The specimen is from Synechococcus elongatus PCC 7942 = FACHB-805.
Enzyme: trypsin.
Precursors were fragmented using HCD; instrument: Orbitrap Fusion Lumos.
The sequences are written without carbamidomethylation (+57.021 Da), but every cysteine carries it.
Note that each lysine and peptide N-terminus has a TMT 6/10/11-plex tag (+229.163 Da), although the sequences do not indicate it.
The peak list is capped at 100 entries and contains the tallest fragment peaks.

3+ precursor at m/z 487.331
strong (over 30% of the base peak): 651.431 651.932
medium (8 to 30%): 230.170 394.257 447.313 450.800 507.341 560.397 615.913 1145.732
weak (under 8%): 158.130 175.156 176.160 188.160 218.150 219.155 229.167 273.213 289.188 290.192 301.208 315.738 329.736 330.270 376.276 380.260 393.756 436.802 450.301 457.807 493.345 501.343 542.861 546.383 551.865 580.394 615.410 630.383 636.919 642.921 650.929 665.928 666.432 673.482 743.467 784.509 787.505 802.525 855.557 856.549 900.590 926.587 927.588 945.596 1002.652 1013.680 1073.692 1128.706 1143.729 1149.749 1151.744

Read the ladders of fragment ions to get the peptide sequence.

With m/z 487.331 and charge 3+, the precursor has a neutral mass of 1458.971 Da.

Stepping through the y ions from the C-terminus, beginning from water plus a proton (19.018):
y1 376.276: +357.258 = K(+229.16)
y2 447.313: +71.037 = A
y3 560.397: +113.084 = L/I
y4 673.482: +113.085 = L/I
y5 802.525: +129.043 = E
Last y ion to whole peptide (MH+): 657.45 = a gap that could be A + K(+229.16), after taking off the terminal +229.16

From a start of one proton (1.007), the b ions read from the N-terminal end:
b1 301.208: +300.201 = A with the terminal +229.16
b3 787.505: +486.297 = a gap that could be E + K(+229.16)
b4 900.590: +113.085 = L/I
b5 1013.680: +113.090 = L/I
Going from the last b ion to the whole peptide (MH+ minus water): 428.29 = a gap that could be A + K(+229.16)

Across the two ladders, b 301.208 to the complement of y 802.525: 357.25 = K(+229.16)

The peptide AKEILAK is the match, with a theoretical mass of 1458.974 Da. Caveat: nothing in these steps tells L from I.

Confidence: high, 99%
Fragment annotation: [(376.276, "y1+"), (447.313, "y2+"), (560.397, "y3+"), (673.482, "y4+"), (802.525, "y5+"), (580.394, "y6++"), (301.208, "b1+"), (329.736, "b2++"), (787.505, "b3+"), (394.257, "b3++"), (900.590, "b4+"), (450.800, "b4++"), (1013.680, "b5+"), (507.341, "b5++"), (542.861, "b6++"), (784.509, "y5-H2O+"), (273.213, "a1+"), (230.170, "whole tag")]